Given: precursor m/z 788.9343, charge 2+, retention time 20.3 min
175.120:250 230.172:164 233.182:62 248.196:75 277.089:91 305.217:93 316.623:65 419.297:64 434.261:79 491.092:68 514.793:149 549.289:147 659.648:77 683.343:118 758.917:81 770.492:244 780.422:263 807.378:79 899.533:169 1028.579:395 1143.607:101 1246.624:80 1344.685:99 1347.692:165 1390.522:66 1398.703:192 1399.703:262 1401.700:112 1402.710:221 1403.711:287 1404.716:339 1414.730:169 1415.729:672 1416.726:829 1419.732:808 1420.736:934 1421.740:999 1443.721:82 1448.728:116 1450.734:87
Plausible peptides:
#1 [TMTpro]-EDEEYK[TMTpro]R, probability 0.99
Mods: a TMTpro tag on the N-terminus and a TMTpro tag on K6
Formula: C56[13C]14H111N13[15N]4O23
Explained intensity: 21%
Cleavages seen: 5 of 6
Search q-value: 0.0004
From protein: Acetyl-CoA acetyltransferase, mitochondrial (Acat1, Q8QZT1)
Residues: 249-255
Species: Mus musculus
Observed mass: 1575.854 Da
Fragment annotation:
175.120 250 y1
230.172 164 none
233.182 62 none
248.196 75 none
277.089 91 none
305.217 93 cleaved tag
316.623 65 none
419.297 64 none
434.261 79 b1
491.092 68 none
514.793 149 y5^2+
549.289 147 b2
659.648 77 none
683.343 118 none
758.917 81 none
770.492 244 y3
780.422 263 precursor-NH3^2+
807.378 79 b4
899.533 169 y4
1028.579 395 y5
1143.607 101 y6
1246.624 80 none
1344.685 99 none
1347.692 165 none
1390.522 66 none
1398.703 192 none
1399.703 262 none
1401.700 112 none
1402.710 221 none
1403.711 287 none
1404.716 339 none
1414.730 169 none
1415.729 672 none
1416.726 829 none
1419.732 808 none
1420.736 934 none
1421.740 999 none
1443.721 82 none
1448.728 116 none
1450.734 87 none

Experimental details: The sample material stems from Mus musculus. Sample details: run type: fraction series; material: neocortex; fraction: basic pH fraction 30. The proteins were cleaved with trypsin. Tandem mass spectra were obtained on Orbitrap Exploris 480 by means of HCD fragmentation.